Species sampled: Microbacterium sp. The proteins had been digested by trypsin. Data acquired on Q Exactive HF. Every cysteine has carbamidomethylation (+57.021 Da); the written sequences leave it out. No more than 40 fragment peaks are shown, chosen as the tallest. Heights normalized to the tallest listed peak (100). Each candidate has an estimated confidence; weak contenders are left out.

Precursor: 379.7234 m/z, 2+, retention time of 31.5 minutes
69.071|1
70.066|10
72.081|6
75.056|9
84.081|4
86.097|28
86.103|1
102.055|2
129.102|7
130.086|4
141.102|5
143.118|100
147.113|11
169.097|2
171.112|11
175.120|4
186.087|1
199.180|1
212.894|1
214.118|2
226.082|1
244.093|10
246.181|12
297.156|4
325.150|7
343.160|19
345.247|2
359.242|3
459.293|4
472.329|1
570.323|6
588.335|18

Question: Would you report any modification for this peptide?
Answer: No, none to report.

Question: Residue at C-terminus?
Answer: Lysine (K).

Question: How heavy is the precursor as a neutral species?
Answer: The neutral mass is 757.432 Da, from (m/z − 1.00728) × 2.

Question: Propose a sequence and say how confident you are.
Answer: GIENVVK, almost certain, 99%

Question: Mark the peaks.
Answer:
y1	147.113
y2	246.181
y3	345.247
y4	459.293
y5	588.335
b2	171.112
y1-18	129.102
y1-17	130.086
y5-18	570.323
a2	143.118
internal NV	214.118
internal EN-18	226.082
internal EN	244.093
internal ENV-18	325.150
internal ENV	343.160
imm. V	72.081
imm. K-17	84.081
imm. L/I	86.097
imm. E	102.055

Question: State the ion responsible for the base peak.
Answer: m/z 143.118 is assigned as a2, that is, the first 2 residues (GI), charge 1+, minus CO.

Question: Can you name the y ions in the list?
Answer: y1, y2, y3, y4 and y5.

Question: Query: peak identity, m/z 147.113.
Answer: It is y1 at m/z 147.113: the last residue (K), charge 1+.

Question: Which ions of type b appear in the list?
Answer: b2.